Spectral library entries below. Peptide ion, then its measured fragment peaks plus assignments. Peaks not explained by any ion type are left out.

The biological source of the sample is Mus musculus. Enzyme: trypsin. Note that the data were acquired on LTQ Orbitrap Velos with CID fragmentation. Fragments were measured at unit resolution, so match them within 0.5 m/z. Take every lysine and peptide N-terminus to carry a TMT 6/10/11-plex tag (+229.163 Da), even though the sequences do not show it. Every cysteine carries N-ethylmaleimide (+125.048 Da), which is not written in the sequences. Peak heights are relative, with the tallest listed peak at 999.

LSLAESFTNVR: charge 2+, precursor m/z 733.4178
315.31 165 a1
430.28 216 b2
489.35 168 y4
543.41 270 b3
614.48 254 b4
723.38 406 y6
724.49 999 precursor-H2O++
743.47 224 b5
830.36 178 b6
852.38 273 y7
923.49 408 y8
959.57 130 b7-H2O
977.56 160 b7
1036.55 206 y9
1123.55 862 y10
1192.52 139 b9
1291.76 181 b10
Confidence: very high

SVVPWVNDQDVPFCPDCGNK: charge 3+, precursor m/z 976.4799
376.33 49 y1
473.29 41 y2-NH3
515.38 241 b3
516.33 104 b3 M+1
685.28 48 b10++
730.56 999 y9++
735.15 181 b11++
780.07 87 y10++
897.55 56 b6
901.34 40 y12++
987.41 145 y6
988.41 100 y6 M+1
1011.67 53 b7
1215.47 99 y7
1216.59 55 y7 M+1
1369.55 47 b10
1459.51 321 y9
1460.54 366 y9 M+1
1468.62 457 b11
1469.65 403 b11 M+1
Confidence: very high

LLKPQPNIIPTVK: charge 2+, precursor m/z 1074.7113
376.33 194 y1
456.29 103 b2
625.73 160 b7++
673.43 999 y4
674.41 98 y4 M+1
682.03 186 b8++
738.45 243 b9++
785.65 172 a3
813.57 624 b3
814.61 194 b3 M+1
847.19 213 y11++
1013.69 96 y7
1038.63 158 b5
1065.74 189 precursor-H2O++
1110.57 190 y8
1335.69 606 y10
1336.74 170 y10 M+1
1362.89 171 b8
1363.87 107 b8 M+1
1475.85 832 b9
1476.77 318 b9 M+1
1773.03 252 b12
Confidence: very high

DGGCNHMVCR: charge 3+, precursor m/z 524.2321
345.21 39 b1
385.79 126 y5++
403.20 47 y2
460.92 133 b6-H2O++
469.76 312 b6++
502.27 280 y3
503.31 90 y3 M+1
518.57 999 precursor-H2O+++
633.31 352 y4
634.27 46 y4 M+1
687.27 49 b4
688.33 17 b4 M+1
770.30 46 y5
801.32 262 b5
802.35 42 b5 M+1
Confidence: very high